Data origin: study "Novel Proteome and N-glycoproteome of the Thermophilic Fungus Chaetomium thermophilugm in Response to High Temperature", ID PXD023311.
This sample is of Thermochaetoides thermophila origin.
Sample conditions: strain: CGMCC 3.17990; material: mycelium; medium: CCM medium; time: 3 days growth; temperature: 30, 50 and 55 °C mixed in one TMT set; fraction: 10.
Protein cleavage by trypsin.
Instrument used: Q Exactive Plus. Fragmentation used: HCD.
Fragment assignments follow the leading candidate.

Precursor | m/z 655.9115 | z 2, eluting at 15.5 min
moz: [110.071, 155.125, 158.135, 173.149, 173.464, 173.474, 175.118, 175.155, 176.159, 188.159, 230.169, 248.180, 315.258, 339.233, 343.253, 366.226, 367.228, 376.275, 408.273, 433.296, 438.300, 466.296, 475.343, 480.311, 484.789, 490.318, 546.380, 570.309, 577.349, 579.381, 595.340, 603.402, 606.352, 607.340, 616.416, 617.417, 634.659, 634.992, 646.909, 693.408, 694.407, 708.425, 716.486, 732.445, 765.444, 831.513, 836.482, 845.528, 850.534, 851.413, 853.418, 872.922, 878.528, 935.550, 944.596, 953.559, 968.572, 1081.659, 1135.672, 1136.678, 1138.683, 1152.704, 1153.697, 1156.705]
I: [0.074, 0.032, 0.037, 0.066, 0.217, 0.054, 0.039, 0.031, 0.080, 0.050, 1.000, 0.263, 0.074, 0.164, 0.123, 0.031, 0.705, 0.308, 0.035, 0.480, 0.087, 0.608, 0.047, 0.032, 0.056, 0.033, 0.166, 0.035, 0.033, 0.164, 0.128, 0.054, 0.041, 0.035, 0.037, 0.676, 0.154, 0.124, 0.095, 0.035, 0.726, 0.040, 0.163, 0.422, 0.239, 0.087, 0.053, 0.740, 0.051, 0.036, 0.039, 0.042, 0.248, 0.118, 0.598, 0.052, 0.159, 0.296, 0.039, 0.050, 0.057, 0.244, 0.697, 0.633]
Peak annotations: 376.28 = y(1), 433.30 = y(2), 546.38 = y(3), 617.42 = y(4), 732.45 = y(5), 845.53 = y(6), 944.60 = y(7), 367.23 = b(1), 466.30 = b(2), 579.38 = b(3), 694.41 = b(4), 765.44 = b(5), 878.53 = b(6), 935.55 = b(7), 339.23 = a(1), 438.30 = a(2), 850.53 = a(6), 646.91 = prec-18^2, 110.07 = imm H, 230.17 = whole tag
First choice: [TMT6plex]-HVIDAIGK[TMT6plex] (confidence 99%)
Calculated monoisotopic mass: 1309.8124 Da
Error: -3.0 ppm
Share of listed intensity explained: 62%
Backbone bonds with an ion: 7 of 7
Taxon: Chaetomium thermophilum
Residues whose order the peaks leave open: none